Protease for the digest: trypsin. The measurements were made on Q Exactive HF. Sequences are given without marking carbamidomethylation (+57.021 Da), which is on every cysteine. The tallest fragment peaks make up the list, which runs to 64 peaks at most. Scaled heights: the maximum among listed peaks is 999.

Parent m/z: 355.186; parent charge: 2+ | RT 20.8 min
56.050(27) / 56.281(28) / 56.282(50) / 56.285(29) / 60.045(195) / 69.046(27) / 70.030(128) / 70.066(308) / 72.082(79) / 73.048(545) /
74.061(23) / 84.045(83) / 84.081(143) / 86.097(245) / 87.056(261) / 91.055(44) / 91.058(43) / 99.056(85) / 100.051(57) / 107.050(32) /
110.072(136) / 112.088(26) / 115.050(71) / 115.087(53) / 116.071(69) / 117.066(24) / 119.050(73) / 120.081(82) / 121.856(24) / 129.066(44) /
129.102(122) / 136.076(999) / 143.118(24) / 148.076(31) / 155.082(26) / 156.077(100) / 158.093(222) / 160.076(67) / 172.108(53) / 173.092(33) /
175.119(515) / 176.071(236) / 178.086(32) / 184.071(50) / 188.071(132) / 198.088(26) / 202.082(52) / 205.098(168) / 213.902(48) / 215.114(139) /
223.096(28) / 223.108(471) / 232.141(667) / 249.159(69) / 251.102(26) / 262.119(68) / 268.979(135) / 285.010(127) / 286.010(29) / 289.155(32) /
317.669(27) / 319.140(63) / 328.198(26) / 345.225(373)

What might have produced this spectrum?
GGSYLGR (highly likely, 90%)

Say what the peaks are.
60.045 = imm(S), 86.097 = imm(L/I), 87.056 = a2, 112.088 = imm(R-NH3), 115.050 = b2, 136.076 = imm(Y), 158.093 = y1-NH3, 175.119 = y1, 184.071 = b3-H2O, 202.082 = b3, 215.114 = y2-NH3, 223.108 = internal-SY-CO, 232.141 = y2, 251.102 = internal-SY, 289.155 = y5-H2O++, 317.669 = y6-H2O++, 328.198 = y3-NH3, 345.225 = y3